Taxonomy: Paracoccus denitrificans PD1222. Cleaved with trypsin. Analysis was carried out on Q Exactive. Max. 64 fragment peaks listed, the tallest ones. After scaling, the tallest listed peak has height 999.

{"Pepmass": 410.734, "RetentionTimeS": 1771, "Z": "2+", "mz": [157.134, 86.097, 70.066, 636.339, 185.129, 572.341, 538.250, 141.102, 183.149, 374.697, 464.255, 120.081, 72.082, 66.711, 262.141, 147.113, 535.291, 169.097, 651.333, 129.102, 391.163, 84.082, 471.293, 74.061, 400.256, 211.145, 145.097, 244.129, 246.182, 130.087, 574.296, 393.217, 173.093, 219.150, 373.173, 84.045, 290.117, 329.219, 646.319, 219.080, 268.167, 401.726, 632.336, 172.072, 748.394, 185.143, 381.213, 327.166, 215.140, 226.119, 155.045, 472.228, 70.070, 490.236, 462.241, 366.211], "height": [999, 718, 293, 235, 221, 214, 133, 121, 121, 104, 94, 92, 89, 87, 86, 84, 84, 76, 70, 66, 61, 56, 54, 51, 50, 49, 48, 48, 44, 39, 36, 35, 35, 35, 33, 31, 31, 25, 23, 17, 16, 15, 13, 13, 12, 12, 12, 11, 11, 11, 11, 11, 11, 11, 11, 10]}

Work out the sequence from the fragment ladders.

Precursor at m/z 410.734 and 2+, hence neutral mass 819.453 Da.

y series, C-terminal residue first, counted from water plus a proton (19.018):
y1 147.113: +128.095 = K
y2 246.182: +99.069 = V
y3 393.217: +147.035 = M(+15.99)
y4 464.255: +71.038 = A
y5 535.291: +71.036 = A
y6 636.339: +101.048 = T
Last y -> MH+ (whole peptide): 184.12 = tentatively A + L/I, order unknown

From these steps alone: <184.12>TAAM[+15.9949]VK.

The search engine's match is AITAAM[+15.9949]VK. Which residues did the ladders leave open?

Gap 184.12 -> AI (184.121)
The peptide's calculated mass is 819.452 Da.

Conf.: 99%
Annotated peaks:
m/z 72.082: imm V
m/z 74.061: imm T
m/z 84.082: imm K-NH3
m/z 86.097: imm L/I
m/z 129.102: y1-H2O
m/z 130.087: y1-NH3
m/z 145.097: int. TA-CO
m/z 147.113: y1
m/z 157.134: a2
m/z 173.093: int. TA
m/z 185.129: b2
m/z 215.140: int. IT
m/z 219.080: int. AM[+15.9949]
m/z 226.119: int. TAA-H2O
m/z 244.129: int. TAA
m/z 246.182: y2
m/z 268.167: b3-H2O
m/z 290.117: int. AAM[+15.9949]
m/z 329.219: y3-CH4SO
m/z 366.211: y7-H2O(2+)
m/z 391.163: int. TAAM[+15.9949]
m/z 393.217: y3
m/z 400.256: y4-CH4SO
m/z 401.726: precursor-H2O(2+)
m/z 464.255: y4
m/z 471.293: y5-CH4SO
m/z 535.291: y5
m/z 572.341: y6-CH4SO
m/z 636.339: y6